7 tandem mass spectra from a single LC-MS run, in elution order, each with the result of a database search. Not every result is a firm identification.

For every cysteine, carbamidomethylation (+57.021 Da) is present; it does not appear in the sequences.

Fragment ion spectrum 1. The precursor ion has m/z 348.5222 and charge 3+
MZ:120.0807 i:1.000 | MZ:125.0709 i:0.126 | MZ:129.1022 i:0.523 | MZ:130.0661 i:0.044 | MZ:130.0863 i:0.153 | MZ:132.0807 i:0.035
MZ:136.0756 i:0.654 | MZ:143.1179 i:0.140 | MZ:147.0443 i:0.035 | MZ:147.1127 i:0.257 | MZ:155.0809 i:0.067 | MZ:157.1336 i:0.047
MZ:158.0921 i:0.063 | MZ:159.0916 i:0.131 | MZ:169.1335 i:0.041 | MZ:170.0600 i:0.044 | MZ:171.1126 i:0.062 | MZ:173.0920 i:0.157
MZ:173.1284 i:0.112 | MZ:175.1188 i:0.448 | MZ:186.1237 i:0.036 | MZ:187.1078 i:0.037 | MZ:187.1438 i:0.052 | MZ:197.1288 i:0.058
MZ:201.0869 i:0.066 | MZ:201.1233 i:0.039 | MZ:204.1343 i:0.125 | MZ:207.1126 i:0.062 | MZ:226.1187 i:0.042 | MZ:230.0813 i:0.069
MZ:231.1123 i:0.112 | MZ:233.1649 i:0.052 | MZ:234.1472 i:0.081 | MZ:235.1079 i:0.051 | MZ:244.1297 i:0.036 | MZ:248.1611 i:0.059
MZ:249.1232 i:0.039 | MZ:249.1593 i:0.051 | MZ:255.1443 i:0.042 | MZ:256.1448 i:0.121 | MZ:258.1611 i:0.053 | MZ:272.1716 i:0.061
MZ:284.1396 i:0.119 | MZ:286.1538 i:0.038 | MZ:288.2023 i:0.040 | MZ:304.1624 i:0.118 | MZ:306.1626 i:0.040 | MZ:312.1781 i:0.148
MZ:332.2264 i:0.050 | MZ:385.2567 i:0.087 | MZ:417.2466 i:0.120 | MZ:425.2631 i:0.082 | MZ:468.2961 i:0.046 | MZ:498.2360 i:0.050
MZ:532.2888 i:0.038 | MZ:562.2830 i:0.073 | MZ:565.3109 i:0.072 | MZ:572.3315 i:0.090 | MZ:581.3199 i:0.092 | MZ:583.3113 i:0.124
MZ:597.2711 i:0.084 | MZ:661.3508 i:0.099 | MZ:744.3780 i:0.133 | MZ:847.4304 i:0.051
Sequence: VPWVDDKGK - 90%
Assignments: y1-H2O+ 129.1022; y1-NH3+ 130.0863; y1+ 147.1127; imm(W) 159.0916; a2+ 169.1335; y2-H2O+ 186.1237; y2-NH3+ 187.1078; b2+ 197.1288; y2+ 204.1343; y3+ 332.2264; y5+ 562.2830; y6+ 661.3508; y7+ 847.4304

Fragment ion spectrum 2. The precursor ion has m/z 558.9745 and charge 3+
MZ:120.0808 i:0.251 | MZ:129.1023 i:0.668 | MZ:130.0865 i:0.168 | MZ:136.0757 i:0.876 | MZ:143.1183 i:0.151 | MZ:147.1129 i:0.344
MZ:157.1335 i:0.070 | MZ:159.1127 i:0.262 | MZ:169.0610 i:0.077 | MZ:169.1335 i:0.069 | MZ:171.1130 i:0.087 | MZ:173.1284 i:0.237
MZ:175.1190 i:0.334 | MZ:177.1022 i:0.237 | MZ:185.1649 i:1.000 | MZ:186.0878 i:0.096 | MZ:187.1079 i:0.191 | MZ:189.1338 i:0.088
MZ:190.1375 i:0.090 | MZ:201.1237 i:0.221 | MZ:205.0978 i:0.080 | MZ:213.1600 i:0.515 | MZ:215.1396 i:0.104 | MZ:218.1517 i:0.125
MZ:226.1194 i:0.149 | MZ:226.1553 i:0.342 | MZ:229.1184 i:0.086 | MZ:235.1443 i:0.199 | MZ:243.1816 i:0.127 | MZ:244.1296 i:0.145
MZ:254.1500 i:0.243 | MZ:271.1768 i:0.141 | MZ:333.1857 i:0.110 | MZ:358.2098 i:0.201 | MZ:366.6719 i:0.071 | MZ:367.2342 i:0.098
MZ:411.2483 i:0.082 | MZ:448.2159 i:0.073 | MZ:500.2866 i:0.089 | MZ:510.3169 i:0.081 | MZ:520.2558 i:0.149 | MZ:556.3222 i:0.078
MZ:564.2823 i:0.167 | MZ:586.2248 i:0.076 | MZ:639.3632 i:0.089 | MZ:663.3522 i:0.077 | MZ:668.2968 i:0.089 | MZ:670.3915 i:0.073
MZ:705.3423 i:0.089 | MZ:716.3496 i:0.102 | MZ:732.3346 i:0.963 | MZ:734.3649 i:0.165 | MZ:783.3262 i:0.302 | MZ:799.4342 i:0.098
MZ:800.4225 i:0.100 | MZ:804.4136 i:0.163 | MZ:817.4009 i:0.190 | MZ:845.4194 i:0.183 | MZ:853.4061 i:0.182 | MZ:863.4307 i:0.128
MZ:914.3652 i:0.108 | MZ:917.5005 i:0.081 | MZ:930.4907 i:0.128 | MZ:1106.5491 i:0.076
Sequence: IVVSGIDKEAVGAM(+15.99)AAK - 90%
Assignments: y1-H2O+ 129.1023; y1-NH3+ 130.0865; y1+ 147.1129; a2+ 185.1649; y2-NH3+ 201.1237; b2+ 213.1600; y2+ 218.1517; internal VSG-H2O 226.1194; internal VSG 244.1296; y3-H2O+ 271.1768; y6-CH4SO+ 500.2866; b11++ 556.3222; y6+ 564.2823; y7+ 663.3522; y8-CH4SO+ 670.3915; y9-CH4SO+ 799.4342; y9-H2O+ 845.4194; y9+ 863.4307; y11+ 1106.5491

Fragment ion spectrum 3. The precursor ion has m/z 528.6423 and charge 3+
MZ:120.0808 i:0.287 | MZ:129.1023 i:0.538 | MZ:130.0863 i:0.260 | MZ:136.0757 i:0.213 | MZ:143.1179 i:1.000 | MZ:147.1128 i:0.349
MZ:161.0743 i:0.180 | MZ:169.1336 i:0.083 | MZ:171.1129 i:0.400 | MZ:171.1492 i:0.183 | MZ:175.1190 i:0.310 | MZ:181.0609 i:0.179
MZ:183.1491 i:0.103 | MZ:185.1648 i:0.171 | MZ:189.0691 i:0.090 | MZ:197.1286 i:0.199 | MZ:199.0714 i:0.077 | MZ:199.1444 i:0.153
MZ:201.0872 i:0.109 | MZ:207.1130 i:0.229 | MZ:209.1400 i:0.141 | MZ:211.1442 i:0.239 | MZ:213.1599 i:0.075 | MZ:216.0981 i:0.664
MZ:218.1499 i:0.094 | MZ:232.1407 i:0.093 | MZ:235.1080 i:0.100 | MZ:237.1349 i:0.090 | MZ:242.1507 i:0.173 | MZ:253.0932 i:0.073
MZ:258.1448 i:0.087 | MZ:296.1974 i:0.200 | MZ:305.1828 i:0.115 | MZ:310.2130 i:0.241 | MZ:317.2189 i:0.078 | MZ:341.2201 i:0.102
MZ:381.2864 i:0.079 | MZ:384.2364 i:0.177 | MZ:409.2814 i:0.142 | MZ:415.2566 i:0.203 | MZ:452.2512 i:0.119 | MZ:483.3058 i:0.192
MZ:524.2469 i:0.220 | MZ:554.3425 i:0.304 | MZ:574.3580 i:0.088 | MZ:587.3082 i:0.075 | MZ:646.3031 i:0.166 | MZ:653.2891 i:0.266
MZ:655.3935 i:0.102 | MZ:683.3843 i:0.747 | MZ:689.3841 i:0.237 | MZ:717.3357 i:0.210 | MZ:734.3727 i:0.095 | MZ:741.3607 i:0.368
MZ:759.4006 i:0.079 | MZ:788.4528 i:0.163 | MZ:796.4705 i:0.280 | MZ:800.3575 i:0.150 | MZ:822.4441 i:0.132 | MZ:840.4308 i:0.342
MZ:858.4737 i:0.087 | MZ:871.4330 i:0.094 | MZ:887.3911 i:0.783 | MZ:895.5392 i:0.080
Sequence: RQVVAELVDKEVAK - 99%
Assignments: y1-H2O+ 129.1023; y1-NH3+ 130.0863; y1+ 147.1128; y2+ 218.1499; y3+ 317.2189; b3+ 384.2364; b4+ 483.3058; b5+ 554.3425; y5+ 574.3580; a6+ 655.3935; b6+ 683.3843; y6+ 689.3841; y7+ 788.4528; b7+ 796.4705; b8+ 895.5392

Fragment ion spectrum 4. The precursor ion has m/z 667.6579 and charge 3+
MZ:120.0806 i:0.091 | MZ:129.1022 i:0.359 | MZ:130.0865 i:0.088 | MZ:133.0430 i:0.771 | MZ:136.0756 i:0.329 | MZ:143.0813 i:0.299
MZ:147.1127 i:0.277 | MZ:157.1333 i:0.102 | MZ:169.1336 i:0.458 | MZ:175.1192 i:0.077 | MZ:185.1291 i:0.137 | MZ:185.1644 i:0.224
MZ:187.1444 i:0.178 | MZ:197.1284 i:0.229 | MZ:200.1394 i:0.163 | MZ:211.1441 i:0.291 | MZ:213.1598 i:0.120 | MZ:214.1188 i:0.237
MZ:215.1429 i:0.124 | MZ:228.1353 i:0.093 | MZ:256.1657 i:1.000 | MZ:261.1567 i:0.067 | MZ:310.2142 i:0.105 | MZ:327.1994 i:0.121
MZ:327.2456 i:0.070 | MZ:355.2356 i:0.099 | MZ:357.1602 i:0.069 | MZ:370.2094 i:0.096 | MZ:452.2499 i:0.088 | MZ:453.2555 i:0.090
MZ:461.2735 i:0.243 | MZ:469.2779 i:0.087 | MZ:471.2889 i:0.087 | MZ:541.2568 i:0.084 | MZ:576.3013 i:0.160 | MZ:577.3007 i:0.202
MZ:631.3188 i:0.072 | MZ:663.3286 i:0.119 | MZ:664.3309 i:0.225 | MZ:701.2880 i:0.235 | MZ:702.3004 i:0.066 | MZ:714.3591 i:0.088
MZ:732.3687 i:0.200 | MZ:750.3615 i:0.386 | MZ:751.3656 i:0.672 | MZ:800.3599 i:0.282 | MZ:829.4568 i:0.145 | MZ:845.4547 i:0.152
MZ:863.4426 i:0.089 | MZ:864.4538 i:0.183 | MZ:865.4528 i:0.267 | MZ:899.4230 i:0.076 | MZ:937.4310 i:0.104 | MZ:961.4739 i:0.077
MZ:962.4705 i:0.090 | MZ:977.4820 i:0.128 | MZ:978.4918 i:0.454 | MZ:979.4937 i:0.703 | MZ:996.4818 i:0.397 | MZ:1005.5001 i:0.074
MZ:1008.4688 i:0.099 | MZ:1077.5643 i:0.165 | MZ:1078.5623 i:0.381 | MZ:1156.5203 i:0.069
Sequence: KATVACTLCPVVCGSSYK - 99%
Assignments: y1-H2O+ 129.1022; y1-NH3+ 130.0865; imm(C(cam)) 133.0430; imm(Y) 136.0756; y1+ 147.1127; b2+ 200.1394; internal CPV 357.1602; b5+ 471.2889; y5+ 541.2568; b6+ 631.3188; y6+ 701.2880; b7-H2O+ 714.3591; b7+ 732.3687; b14-H2O++ 750.3615; y7+ 800.3599; b8+ 845.4547; y8+ 899.4230; y9+ 996.4818; b9+ 1005.5001; y10+ 1156.5203

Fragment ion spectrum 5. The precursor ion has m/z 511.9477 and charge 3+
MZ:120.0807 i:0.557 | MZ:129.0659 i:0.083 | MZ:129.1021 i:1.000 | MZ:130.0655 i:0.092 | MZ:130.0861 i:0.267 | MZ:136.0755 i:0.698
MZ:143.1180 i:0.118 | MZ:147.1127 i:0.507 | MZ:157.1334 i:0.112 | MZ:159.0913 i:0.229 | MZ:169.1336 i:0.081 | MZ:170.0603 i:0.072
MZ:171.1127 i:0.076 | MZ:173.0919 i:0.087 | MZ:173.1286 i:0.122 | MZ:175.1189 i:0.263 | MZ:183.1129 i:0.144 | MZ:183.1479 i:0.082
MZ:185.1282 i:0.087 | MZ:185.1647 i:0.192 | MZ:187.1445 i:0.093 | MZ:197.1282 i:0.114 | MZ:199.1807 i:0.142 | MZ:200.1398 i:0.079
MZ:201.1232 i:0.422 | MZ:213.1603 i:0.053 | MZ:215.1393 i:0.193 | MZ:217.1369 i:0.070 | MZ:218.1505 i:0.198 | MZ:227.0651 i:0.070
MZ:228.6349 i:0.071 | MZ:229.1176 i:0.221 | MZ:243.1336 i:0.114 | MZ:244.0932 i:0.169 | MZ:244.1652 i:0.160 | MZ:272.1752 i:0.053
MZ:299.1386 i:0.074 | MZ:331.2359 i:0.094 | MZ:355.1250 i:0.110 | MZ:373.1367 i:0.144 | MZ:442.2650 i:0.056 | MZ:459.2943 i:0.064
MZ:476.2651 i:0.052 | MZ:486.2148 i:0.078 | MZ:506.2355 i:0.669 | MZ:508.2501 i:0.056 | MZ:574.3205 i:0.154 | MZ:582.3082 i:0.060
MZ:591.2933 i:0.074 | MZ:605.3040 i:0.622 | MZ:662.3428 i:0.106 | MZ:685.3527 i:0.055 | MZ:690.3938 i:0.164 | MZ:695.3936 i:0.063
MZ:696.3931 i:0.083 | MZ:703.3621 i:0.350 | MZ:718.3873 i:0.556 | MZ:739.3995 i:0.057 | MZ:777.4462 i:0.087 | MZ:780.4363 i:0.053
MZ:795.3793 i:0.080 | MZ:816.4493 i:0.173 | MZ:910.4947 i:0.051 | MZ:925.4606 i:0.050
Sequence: YRADVLIEDQLAK - 50% or YRADVLIEDQIAK - 50%
Leucine and isoleucine cannot be told apart here.
Assignments, taking the likeliest candidate: y1-H2O+ 129.1021; y1-NH3+ 130.0861; imm(Y) 136.0755; y1+ 147.1127; internal LA-CO 157.1334; internal LA 185.1282; internal VL-CO 185.1647; y2-H2O+ 200.1398; y2-NH3+ 201.1232; internal VL 213.1603; internal IE-CO 215.1393; y2+ 218.1505; internal IE 243.1336; internal DQ 244.0932; y3+ 331.2359; internal EDQ-H2O 355.1250; internal EDQ 373.1367; y4-NH3+ 442.2650; y4+ 459.2943; b4+ 506.2355; y5+ 574.3205; b5+ 605.3040; y6-H2O+ 685.3527; a6+ 690.3938; y6+ 703.3621; b6+ 718.3873; y7+ 816.4493

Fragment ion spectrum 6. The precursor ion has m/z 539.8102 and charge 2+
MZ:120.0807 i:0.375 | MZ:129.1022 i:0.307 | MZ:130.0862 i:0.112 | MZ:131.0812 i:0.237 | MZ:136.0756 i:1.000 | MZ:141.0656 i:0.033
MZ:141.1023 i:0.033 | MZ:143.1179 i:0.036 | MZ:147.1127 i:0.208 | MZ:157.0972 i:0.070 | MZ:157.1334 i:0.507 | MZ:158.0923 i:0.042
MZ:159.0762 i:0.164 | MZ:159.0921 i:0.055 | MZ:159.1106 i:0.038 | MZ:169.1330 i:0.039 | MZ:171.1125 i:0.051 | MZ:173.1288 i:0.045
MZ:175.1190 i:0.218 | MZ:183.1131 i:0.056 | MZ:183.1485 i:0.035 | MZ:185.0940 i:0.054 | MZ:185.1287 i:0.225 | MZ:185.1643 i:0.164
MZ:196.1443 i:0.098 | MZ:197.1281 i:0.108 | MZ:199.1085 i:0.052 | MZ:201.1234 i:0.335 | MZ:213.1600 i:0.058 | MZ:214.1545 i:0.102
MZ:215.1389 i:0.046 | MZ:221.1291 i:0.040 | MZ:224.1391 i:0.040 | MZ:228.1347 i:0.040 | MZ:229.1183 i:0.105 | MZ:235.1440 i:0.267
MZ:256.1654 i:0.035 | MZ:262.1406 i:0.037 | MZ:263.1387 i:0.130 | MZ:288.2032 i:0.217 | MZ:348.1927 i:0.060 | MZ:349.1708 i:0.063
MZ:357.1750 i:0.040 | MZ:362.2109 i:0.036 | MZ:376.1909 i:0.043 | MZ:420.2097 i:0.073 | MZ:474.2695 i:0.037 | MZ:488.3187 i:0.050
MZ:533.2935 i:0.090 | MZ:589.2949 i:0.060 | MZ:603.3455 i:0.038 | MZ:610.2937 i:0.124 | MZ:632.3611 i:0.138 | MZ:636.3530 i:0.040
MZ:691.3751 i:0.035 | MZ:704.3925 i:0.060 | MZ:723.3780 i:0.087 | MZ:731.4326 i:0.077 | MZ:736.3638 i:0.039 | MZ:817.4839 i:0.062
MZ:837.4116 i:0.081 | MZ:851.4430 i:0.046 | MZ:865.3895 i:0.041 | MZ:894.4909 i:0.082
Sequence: ALYVVLASDK - 99%
Assignments: y1-H2O+ 129.1022; y1-NH3+ 130.0862; imm(Y) 136.0756; y1+ 147.1127; a2+ 157.1334; b2+ 185.1287; y2+ 262.1406; b3+ 348.1927; y3+ 349.1708; internal YVV 362.2109; y4+ 420.2097; y5+ 533.2935; y6+ 632.3611; y7+ 731.4326; b8+ 817.4839; y8+ 894.4909

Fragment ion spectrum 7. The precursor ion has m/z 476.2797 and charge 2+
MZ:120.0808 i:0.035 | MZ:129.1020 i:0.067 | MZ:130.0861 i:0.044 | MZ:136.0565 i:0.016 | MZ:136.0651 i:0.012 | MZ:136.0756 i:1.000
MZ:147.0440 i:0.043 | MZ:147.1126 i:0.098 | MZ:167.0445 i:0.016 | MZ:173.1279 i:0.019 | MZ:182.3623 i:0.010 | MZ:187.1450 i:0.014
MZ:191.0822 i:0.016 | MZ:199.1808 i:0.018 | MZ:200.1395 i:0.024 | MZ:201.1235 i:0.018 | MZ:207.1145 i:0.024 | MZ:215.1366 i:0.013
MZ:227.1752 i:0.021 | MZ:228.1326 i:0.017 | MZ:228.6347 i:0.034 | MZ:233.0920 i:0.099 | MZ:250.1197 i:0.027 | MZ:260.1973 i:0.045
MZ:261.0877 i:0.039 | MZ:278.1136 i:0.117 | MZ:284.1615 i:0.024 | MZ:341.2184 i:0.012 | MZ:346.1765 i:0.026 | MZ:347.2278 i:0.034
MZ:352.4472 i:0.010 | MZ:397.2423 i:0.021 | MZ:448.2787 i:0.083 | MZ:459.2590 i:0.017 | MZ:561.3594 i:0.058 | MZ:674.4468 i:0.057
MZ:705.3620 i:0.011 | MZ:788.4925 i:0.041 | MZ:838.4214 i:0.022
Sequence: YNLITSLK - 99%
Assignments: y1-H2O+ 129.1020; y1-NH3+ 130.0861; imm(Y) 136.0756; y1+ 147.1126; internal SL-CO 173.1279; internal LI-CO 199.1808; internal NL-CO 200.1395; internal SL 201.1235; internal LI 227.1752; internal NL 228.1326; a2+ 250.1197; y2+ 260.1973; b2-NH3+ 261.0877; b2+ 278.1136; internal NLI 341.2184; y3+ 347.2278; y4+ 448.2787; y5+ 561.3594; y6+ 674.4468; y7+ 788.4925

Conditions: Digested with trypsin. Acquisition: HCD on Q Exactive HF.